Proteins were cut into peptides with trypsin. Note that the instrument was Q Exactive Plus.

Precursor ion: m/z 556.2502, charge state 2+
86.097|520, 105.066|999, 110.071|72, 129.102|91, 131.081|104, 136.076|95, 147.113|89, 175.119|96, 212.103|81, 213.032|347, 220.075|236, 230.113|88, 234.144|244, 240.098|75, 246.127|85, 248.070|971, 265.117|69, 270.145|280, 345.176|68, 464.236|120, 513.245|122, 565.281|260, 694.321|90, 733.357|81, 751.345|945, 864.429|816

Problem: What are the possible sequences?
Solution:
1. SC(cam)LGETTESK	99%

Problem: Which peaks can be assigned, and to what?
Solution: 248.070 (b2); 751.345 (y7); 864.429 (y8); 86.097 (imm L/I); 565.281 (y5); 234.144 (y2); 220.075 (a2); 464.236 (y4); 129.102 (y1-H2O); 694.321 (y6); 147.113 (y1); 345.176 (y3-H2O)

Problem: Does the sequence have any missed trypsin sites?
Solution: None.

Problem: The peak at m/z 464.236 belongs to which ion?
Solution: m/z 464.236 = y4; the last 4 residues (TESK), charge 1+.

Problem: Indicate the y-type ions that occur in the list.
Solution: y1, y2, y4, y5, y6, y7 and y8.